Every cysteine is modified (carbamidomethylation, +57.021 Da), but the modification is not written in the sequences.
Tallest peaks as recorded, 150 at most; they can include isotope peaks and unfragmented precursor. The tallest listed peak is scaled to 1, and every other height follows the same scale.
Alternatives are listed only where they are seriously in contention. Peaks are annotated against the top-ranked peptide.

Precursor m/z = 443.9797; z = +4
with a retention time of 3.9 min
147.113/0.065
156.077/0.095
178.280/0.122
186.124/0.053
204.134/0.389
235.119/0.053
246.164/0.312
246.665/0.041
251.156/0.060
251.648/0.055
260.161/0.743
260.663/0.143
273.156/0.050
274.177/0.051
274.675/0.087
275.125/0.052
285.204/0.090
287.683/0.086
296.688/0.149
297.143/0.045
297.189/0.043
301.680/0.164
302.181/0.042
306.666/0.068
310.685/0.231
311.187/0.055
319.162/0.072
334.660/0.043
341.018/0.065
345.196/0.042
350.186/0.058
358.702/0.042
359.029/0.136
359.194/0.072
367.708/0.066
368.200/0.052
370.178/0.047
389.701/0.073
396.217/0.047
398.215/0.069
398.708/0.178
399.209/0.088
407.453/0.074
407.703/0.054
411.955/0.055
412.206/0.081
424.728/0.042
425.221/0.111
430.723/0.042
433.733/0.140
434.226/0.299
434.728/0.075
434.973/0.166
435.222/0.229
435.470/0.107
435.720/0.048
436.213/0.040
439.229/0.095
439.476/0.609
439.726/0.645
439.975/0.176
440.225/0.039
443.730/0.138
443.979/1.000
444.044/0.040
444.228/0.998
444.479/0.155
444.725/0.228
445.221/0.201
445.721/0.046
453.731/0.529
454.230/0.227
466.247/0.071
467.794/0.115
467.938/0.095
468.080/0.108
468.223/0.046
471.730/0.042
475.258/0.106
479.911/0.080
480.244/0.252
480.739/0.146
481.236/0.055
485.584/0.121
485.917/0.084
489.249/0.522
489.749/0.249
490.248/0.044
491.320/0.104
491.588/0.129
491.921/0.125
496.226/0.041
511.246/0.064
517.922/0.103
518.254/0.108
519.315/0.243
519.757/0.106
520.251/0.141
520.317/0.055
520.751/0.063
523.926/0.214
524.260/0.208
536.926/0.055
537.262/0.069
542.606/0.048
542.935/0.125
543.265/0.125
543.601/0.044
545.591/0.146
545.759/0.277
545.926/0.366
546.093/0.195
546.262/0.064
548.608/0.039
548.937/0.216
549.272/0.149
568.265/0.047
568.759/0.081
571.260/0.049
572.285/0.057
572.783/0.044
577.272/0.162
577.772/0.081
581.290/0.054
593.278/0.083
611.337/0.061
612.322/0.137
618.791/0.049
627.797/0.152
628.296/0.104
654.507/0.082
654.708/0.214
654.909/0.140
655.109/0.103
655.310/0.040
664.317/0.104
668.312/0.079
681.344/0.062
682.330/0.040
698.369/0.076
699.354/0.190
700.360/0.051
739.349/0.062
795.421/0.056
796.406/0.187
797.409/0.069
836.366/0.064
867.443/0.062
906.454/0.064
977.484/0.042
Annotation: 147.113 (y1), 186.124 (y2-H2O), 204.134 (y2), 235.119 (internal PH), 251.156 (b4-H2O^2), 251.648 (b4-NH3^2), 260.161 (b4^2), 260.663 (b4^2 iso1), 285.204 (b2), 301.680 (b5-H2O^2), 302.181 (b5-H2O^2 iso1), 306.666 (y5^2), 310.685 (b5^2), 311.187 (b5^2 iso1), 319.162 (y3), 358.702 (b6-H2O^2), 359.194 (b6-NH3^2), 367.708 (b6^2), 389.701 (y7-H2O^2), 396.217 (b7^2), 398.708 (y7^2), 399.209 (y7^2 iso1), 425.221 (y8-H2O^2), 434.226 (y8^2), 434.728 (y8^2 iso1), 439.476 (prec-H2O^4), 439.726 (prec-NH3^4), 439.975 (prec-NH3^4 iso1), 440.225 (prec-NH3^4 iso2), 443.979 (prec^4), 444.228 (prec^4 iso1), 444.479 (prec^4 iso2), 453.731 (b8^2), 454.230 (b8^2 iso1), 475.258 (y4), 480.244 (b9-H2O^2), 480.739 (b9-NH3^2), 485.584 (b13^3), 485.917 (b13^3 iso1), 489.249 (b9^2), 489.749 (b9^2 iso1), 490.248 (b9^2 iso2), 491.320 (a4), 496.226 (internal SHRN[Deamidated]), 511.246 (y10-H2O^2), 519.315 (b4), 520.251 (y10^2), 520.317 (b4 iso1), 520.751 (y10^2 iso1), 523.926 (b14^3), 524.260 (b14^3 iso1), 542.935 (b15^3), 543.265 (b15^3 iso1), 543.601 (b15^3 iso2), 568.265 (y11-H2O^2), 568.759 (y11-NH3^2), 572.285 (b11-H2O^2), 572.783 (b11-H2O^2 iso1), 577.272 (y11^2), 577.772 (y11^2 iso1), 581.290 (b11^2), 593.278 (internal PSHRN[Deamidated]), 612.322 (y5), 618.791 (y12-H2O^2), 627.797 (y12^2), 628.296 (y12^2 iso1), 681.344 (y6-H2O), 682.330 (y6-NH3), 699.354 (y6), 700.360 (y6 iso1), 796.406 (y7), 797.409 (y7 iso1), 867.443 (y8), 906.454 (b8), 977.484 (b9)
Suggested sequence: RKPHTNGDAPSHRN[Deamidated]GK
Certainty: 99%
Alternatives: nothing close
Chemical formula: C72H117N29O24 | Precursor error: +4.0 ppm | From protein: TBC1 domain family member 15 (TBC1D15, Q8TC07) | Position in protein: 108-123 | Protein's organism: Homo sapiens | Observed mass: 1771.890 Da | Order taken from the database: R1-K2, P3-H4

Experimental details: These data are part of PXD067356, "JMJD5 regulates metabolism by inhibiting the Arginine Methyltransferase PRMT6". Species in the dataset: Homo sapiens and Mus musculus. For digestion, trypsin was used. For these measurements the instrument was Orbitrap Fusion Lumos and fragmentation was done by HCD.